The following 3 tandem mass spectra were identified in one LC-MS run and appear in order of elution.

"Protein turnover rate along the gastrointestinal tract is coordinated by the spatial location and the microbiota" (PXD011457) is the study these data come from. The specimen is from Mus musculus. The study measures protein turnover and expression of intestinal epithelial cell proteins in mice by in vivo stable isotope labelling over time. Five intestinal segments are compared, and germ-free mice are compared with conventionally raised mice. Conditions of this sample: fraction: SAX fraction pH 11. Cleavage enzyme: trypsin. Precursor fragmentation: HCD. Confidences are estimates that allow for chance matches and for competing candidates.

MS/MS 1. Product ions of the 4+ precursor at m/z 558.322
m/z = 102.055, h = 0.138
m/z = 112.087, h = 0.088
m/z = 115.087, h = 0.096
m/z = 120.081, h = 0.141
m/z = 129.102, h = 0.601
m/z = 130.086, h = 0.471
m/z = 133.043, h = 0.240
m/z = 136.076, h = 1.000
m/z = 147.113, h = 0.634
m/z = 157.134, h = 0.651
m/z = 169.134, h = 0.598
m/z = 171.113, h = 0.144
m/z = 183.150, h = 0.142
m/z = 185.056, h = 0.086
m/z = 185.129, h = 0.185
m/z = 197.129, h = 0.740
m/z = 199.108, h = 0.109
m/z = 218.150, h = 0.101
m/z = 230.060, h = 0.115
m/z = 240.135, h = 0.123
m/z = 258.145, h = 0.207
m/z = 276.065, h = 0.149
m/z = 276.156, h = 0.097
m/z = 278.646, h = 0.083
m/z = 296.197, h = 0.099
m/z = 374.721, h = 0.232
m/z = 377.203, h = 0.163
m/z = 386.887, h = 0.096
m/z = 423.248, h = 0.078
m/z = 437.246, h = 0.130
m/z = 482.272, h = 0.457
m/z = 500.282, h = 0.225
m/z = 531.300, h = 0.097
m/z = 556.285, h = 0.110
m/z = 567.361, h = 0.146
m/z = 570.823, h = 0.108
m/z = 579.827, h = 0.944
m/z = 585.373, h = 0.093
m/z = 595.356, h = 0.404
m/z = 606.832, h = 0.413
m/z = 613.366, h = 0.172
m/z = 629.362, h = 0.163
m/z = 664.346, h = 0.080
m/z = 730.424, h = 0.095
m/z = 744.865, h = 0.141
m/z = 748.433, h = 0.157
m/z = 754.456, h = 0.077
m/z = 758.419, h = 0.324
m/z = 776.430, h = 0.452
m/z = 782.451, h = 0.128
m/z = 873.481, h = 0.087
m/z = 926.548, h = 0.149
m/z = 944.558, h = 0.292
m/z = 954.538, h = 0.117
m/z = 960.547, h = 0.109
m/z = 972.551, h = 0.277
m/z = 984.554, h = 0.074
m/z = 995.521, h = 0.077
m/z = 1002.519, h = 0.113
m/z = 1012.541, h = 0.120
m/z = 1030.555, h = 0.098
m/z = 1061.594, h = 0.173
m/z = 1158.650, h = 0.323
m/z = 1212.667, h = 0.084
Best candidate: ETLRLYPVVPTNSRIITEK isolated at M+1 (0.99)
Ion assignments:
m/z = 102.055, h = 0.138, label = a1
m/z = 112.087, h = 0.088, label = Imm-R-NH3
m/z = 115.087, h = 0.096, label = unknown
m/z = 120.081, h = 0.141, label = unknown
m/z = 129.102, h = 0.601, label = y1-H2O
m/z = 130.086, h = 0.471, label = y1-NH3
m/z = 133.043, h = 0.240, label = unknown
m/z = 136.076, h = 1.000, label = Imm-Y
m/z = 147.113, h = 0.634, label = y1
m/z = 157.134, h = 0.651, label = unknown
m/z = 169.134, h = 0.598, label = int. PV-CO
m/z = 171.113, h = 0.144, label = int. PT-CO
m/z = 183.150, h = 0.142, label = unknown
m/z = 185.056, h = 0.086, label = unknown
m/z = 185.129, h = 0.185, label = unknown
m/z = 197.129, h = 0.740, label = int. PV
m/z = 199.108, h = 0.109, label = int. PT
m/z = 218.150, h = 0.101, label = unknown
m/z = 230.060, h = 0.115, label = unknown
m/z = 240.135, h = 0.123, label = unknown
m/z = 258.145, h = 0.207, label = y2-H2O
m/z = 276.065, h = 0.149, label = unknown
m/z = 276.156, h = 0.097, label = y2
m/z = 278.646, h = 0.083, label = unknown
m/z = 296.197, h = 0.099, label = int. PVV
m/z = 374.721, h = 0.232, label = unknown
m/z = 377.203, h = 0.163, label = y3
m/z = 386.887, h = 0.096, label = y10³⁺
m/z = 423.248, h = 0.078, label = unknown
m/z = 437.246, h = 0.130, label = b7²⁺
m/z = 482.272, h = 0.457, label = b4-H2O
m/z = 500.282, h = 0.225, label = b4
m/z = 531.300, h = 0.097, label = y9²⁺
m/z = 556.285, h = 0.110, label = int. PTNSR
m/z = 567.361, h = 0.146, label = unknown
m/z = 570.823, h = 0.108, label = y10-H2O²⁺
m/z = 579.827, h = 0.944, label = y10²⁺
m/z = 585.373, h = 0.093, label = a5
m/z = 595.356, h = 0.404, label = b5-H2O
m/z = 606.832, h = 0.413, label = unknown
m/z = 613.366, h = 0.172, label = b5
m/z = 629.362, h = 0.163, label = y11²⁺
m/z = 664.346, h = 0.080, label = unknown
m/z = 730.424, h = 0.095, label = unknown
m/z = 744.865, h = 0.141, label = unknown
m/z = 748.433, h = 0.157, label = a6
m/z = 754.456, h = 0.077, label = unknown
m/z = 758.419, h = 0.324, label = b6-H2O
m/z = 776.430, h = 0.452, label = b6
m/z = 782.451, h = 0.128, label = unknown
m/z = 873.481, h = 0.087, label = b7
m/z = 926.548, h = 0.149, label = unknown
m/z = 944.558, h = 0.292, label = a8
m/z = 954.538, h = 0.117, label = b8-H2O
m/z = 960.547, h = 0.109, label = y8
m/z = 972.551, h = 0.277, label = b8
m/z = 984.554, h = 0.074, label = unknown
m/z = 995.521, h = 0.077, label = unknown
m/z = 1002.519, h = 0.113, label = unknown
m/z = 1012.541, h = 0.120, label = unknown
m/z = 1030.555, h = 0.098, label = unknown
m/z = 1061.594, h = 0.173, label = y9
m/z = 1158.650, h = 0.323, label = y10
m/z = 1212.667, h = 0.084, label = unknown

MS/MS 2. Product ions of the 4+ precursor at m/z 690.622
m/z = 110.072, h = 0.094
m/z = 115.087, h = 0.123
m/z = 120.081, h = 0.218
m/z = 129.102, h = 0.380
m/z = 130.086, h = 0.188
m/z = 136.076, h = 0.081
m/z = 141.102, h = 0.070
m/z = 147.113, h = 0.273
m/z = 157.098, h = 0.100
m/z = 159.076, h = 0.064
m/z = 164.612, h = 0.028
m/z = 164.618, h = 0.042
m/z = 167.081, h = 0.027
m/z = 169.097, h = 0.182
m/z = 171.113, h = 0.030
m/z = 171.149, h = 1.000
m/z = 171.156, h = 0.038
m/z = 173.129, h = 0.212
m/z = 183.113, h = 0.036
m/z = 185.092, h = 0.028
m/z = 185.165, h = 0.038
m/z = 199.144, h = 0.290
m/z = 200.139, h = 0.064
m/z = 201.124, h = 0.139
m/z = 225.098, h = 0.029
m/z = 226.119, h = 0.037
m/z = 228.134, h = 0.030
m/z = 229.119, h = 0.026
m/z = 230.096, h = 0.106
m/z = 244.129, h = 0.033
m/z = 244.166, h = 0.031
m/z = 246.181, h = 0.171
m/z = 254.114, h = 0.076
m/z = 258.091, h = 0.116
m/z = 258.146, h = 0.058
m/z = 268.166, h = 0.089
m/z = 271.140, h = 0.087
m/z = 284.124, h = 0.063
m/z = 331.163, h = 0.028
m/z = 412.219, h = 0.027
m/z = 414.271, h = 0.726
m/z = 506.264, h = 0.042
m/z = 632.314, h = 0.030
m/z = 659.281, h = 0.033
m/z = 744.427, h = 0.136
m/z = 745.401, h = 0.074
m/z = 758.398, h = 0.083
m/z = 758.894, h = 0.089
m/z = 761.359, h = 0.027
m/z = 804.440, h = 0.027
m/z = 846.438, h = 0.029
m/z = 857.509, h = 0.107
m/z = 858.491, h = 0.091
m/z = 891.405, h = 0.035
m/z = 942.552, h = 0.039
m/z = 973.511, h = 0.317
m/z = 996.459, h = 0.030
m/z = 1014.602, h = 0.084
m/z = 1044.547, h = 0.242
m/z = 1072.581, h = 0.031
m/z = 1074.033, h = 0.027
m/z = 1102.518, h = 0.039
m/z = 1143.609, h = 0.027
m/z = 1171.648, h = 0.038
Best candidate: VVGGFDRVLLDAPC(+57.02)SGTGVISKDPAVK isolated at M+2 (0.90)
Ion assignments:
m/z = 110.072, h = 0.094, label = unknown
m/z = 115.087, h = 0.123, label = unknown
m/z = 120.081, h = 0.218, label = Imm-F
m/z = 129.102, h = 0.380, label = y1-H2O
m/z = 130.086, h = 0.188, label = y1-NH3
m/z = 136.076, h = 0.081, label = unknown
m/z = 141.102, h = 0.070, label = int. AP-CO
m/z = 147.113, h = 0.273, label = y1
m/z = 157.098, h = 0.100, label = int. VG
m/z = 159.076, h = 0.064, label = int. GT
m/z = 164.612, h = 0.028, label = unknown
m/z = 164.618, h = 0.042, label = unknown
m/z = 167.081, h = 0.027, label = unknown
m/z = 169.097, h = 0.182, label = int. AP
m/z = 171.113, h = 0.030, label = int. AV
m/z = 171.149, h = 1.000, label = a2
m/z = 171.156, h = 0.038, label = unknown
m/z = 173.129, h = 0.212, label = int. IS-CO
m/z = 183.113, h = 0.036, label = int. IS-H2O
m/z = 185.092, h = 0.028, label = unknown
m/z = 185.165, h = 0.038, label = unknown
m/z = 199.144, h = 0.290, label = b2
m/z = 200.139, h = 0.064, label = unknown
m/z = 201.124, h = 0.139, label = int. IS
m/z = 225.098, h = 0.029, label = unknown
m/z = 226.119, h = 0.037, label = unknown
m/z = 228.134, h = 0.030, label = unknown
m/z = 229.119, h = 0.026, label = int. LD
m/z = 230.096, h = 0.106, label = int. PC(+57.02)-CO
m/z = 244.129, h = 0.033, label = int. KD
m/z = 244.166, h = 0.031, label = unknown
m/z = 246.181, h = 0.171, label = y2
m/z = 254.114, h = 0.076, label = unknown
m/z = 258.091, h = 0.116, label = int. PC(+57.02)
m/z = 258.146, h = 0.058, label = int. TGV
m/z = 268.166, h = 0.089, label = int. PAV
m/z = 271.140, h = 0.087, label = unknown
m/z = 284.124, h = 0.063, label = int. DAP
m/z = 331.163, h = 0.028, label = int. SKD
m/z = 412.219, h = 0.027, label = int. KDPA
m/z = 414.271, h = 0.726, label = y4
m/z = 506.264, h = 0.042, label = unknown
m/z = 632.314, h = 0.030, label = unknown
m/z = 659.281, h = 0.033, label = unknown
m/z = 744.427, h = 0.136, label = y7
m/z = 745.401, h = 0.074, label = unknown
m/z = 758.398, h = 0.083, label = y15²⁺
m/z = 758.894, h = 0.089, label = y15²⁺ 13C
m/z = 761.359, h = 0.027, label = unknown
m/z = 804.440, h = 0.027, label = unknown
m/z = 846.438, h = 0.029, label = unknown
m/z = 857.509, h = 0.107, label = y8
m/z = 858.491, h = 0.091, label = unknown
m/z = 891.405, h = 0.035, label = unknown
m/z = 942.552, h = 0.039, label = unknown
m/z = 973.511, h = 0.317, label = unknown
m/z = 996.459, h = 0.030, label = unknown
m/z = 1014.602, h = 0.084, label = unknown
m/z = 1044.547, h = 0.242, label = unknown
m/z = 1072.581, h = 0.031, label = unknown
m/z = 1074.033, h = 0.027, label = unknown
m/z = 1102.518, h = 0.039, label = unknown
m/z = 1143.609, h = 0.027, label = unknown
m/z = 1171.648, h = 0.038, label = b11

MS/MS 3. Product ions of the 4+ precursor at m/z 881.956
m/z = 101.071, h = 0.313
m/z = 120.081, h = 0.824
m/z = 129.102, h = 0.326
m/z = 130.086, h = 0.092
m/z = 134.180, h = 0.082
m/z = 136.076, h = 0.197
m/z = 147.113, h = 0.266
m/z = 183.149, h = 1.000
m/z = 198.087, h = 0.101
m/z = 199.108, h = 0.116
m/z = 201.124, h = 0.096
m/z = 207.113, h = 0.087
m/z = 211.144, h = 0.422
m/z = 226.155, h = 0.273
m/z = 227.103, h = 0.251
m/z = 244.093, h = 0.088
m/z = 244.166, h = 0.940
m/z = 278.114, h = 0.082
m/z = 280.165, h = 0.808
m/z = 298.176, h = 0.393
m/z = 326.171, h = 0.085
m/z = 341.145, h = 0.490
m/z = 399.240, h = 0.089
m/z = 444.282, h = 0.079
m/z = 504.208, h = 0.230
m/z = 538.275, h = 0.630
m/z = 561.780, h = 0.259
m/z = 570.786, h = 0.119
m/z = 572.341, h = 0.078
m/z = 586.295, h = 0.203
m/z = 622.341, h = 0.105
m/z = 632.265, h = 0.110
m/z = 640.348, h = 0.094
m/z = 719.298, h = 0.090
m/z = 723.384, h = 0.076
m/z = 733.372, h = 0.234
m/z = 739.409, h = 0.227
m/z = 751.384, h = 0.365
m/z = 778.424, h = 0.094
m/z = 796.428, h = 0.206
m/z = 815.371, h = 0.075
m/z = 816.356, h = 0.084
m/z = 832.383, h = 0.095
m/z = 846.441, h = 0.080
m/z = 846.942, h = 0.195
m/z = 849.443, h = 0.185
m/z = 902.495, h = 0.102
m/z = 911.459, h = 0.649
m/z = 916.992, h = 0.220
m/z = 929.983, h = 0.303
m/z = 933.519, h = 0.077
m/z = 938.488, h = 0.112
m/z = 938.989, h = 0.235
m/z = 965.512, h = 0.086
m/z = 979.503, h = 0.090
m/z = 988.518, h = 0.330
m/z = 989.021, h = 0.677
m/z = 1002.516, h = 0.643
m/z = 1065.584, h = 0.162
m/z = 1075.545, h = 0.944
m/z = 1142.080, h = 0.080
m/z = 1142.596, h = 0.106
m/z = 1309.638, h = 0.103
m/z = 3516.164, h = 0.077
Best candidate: GDGRSLPLDQTLPRQGPSQPLSFPENYQSLPK isolated at M+2 (0.90)
Ion assignments:
m/z = 101.071, h = 0.313, label = Imm-Q
m/z = 120.081, h = 0.824, label = Imm-F
m/z = 129.102, h = 0.326, label = y1-H2O
m/z = 130.086, h = 0.092, label = y1-NH3
m/z = 134.180, h = 0.082, label = unknown
m/z = 136.076, h = 0.197, label = Imm-Y
m/z = 147.113, h = 0.266, label = y1
m/z = 183.149, h = 1.000, label = int. LP-CO
m/z = 198.087, h = 0.101, label = unknown
m/z = 199.108, h = 0.116, label = int. PE-CO
m/z = 201.124, h = 0.096, label = int. SL
m/z = 207.113, h = 0.087, label = unknown
m/z = 211.144, h = 0.422, label = int. LP
m/z = 226.155, h = 0.273, label = y2-H2O
m/z = 227.103, h = 0.251, label = int. PE
m/z = 244.093, h = 0.088, label = int. DQ
m/z = 244.166, h = 0.940, label = y2
m/z = 278.114, h = 0.082, label = int. NY
m/z = 280.165, h = 0.808, label = int. SLP-H2O
m/z = 298.176, h = 0.393, label = int. SLP
m/z = 326.171, h = 0.085, label = int. PLD
m/z = 341.145, h = 0.490, label = int. PEN
m/z = 399.240, h = 0.089, label = unknown
m/z = 444.282, h = 0.079, label = y4
m/z = 504.208, h = 0.230, label = int. PENY
m/z = 538.275, h = 0.630, label = y9²⁺
m/z = 561.780, h = 0.259, label = b11-H2O²⁺
m/z = 570.786, h = 0.119, label = b11²⁺
m/z = 572.341, h = 0.078, label = y5
m/z = 586.295, h = 0.203, label = b6
m/z = 622.341, h = 0.105, label = unknown
m/z = 632.265, h = 0.110, label = int. PENYQ
m/z = 640.348, h = 0.094, label = unknown
m/z = 719.298, h = 0.090, label = int. PENYQS
m/z = 723.384, h = 0.076, label = unknown
m/z = 733.372, h = 0.234, label = unknown
m/z = 739.409, h = 0.227, label = unknown
m/z = 751.384, h = 0.365, label = y13-H2O²⁺
m/z = 778.424, h = 0.094, label = b8-H2O
m/z = 796.428, h = 0.206, label = b8
m/z = 815.371, h = 0.075, label = unknown
m/z = 816.356, h = 0.084, label = unknown
m/z = 832.383, h = 0.095, label = unknown
m/z = 846.441, h = 0.080, label = b16²⁺
m/z = 846.942, h = 0.195, label = b16²⁺ 13C
m/z = 849.443, h = 0.185, label = y7
m/z = 902.495, h = 0.102, label = unknown
m/z = 911.459, h = 0.649, label = b9
m/z = 916.992, h = 0.220, label = unknown
m/z = 929.983, h = 0.303, label = b18-NH3²⁺
m/z = 933.519, h = 0.077, label = unknown
m/z = 938.488, h = 0.112, label = b18²⁺
m/z = 938.989, h = 0.235, label = b18²⁺ 13C
m/z = 965.512, h = 0.086, label = unknown
m/z = 979.503, h = 0.090, label = unknown
m/z = 988.518, h = 0.330, label = unknown
m/z = 989.021, h = 0.677, label = unknown
m/z = 1002.516, h = 0.643, label = b19²⁺
m/z = 1065.584, h = 0.162, label = unknown
m/z = 1075.545, h = 0.944, label = y9
m/z = 1142.080, h = 0.080, label = unknown
m/z = 1142.596, h = 0.106, label = b22-NH3²⁺
m/z = 1309.638, h = 0.103, label = y11
m/z = 3516.164, h = 0.077, label = unknown